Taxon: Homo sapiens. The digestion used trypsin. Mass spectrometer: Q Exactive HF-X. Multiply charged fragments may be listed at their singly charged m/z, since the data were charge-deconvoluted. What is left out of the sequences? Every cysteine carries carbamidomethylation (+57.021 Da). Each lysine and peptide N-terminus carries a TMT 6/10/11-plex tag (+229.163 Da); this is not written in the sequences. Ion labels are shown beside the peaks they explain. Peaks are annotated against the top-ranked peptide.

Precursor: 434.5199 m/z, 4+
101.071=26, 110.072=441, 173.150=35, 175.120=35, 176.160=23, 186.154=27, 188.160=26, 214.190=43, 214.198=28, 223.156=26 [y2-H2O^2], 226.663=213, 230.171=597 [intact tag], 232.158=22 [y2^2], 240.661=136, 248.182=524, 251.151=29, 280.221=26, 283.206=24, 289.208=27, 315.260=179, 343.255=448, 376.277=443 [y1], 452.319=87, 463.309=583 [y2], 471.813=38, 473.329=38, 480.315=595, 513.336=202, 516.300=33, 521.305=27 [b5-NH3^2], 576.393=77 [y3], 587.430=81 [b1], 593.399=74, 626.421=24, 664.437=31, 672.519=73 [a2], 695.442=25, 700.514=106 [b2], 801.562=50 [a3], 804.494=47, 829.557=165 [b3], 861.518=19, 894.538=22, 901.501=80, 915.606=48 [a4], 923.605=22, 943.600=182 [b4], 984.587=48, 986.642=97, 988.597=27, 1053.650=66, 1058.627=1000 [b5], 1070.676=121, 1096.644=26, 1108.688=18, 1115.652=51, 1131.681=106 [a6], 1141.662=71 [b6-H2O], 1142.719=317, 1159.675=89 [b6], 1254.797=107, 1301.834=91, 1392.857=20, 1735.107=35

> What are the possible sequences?
KLENDTISK 99%